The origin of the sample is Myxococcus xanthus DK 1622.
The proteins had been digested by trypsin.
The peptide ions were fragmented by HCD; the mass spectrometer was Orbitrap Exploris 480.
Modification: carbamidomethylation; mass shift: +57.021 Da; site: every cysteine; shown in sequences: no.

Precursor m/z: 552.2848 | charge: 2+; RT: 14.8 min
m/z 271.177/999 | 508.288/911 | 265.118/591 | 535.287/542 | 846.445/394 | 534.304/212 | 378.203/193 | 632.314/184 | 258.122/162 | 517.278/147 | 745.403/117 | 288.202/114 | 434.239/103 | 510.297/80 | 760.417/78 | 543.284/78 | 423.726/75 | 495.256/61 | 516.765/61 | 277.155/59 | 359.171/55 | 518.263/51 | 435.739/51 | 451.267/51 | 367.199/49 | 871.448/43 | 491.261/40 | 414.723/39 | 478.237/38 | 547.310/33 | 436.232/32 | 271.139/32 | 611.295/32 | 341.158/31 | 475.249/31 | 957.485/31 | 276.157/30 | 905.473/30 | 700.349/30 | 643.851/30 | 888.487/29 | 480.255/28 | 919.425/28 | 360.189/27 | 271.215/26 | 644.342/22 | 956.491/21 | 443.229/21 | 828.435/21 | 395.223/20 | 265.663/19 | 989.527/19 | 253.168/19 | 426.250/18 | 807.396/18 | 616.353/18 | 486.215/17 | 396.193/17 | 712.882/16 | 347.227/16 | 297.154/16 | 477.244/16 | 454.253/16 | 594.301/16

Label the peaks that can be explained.
258.122 is b2; 341.158 is b3-H2O; 359.171 is b3; 360.189 is b6-H2O^2+; 367.199 is y3; 414.723 is y7-H2O^2+; 423.726 is y7^2+; 436.232 is int IHQG; 477.244 is y4-H2O; 480.255 is int TIHQ; 495.256 is y4; 516.765 is y8^2+; 543.284 is prec-H2O^2+; 632.314 is y5; 745.403 is y6; 828.435 is y7-H2O; 846.445 is y7

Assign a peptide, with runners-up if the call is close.
AWTIHQGYK, probability 0.99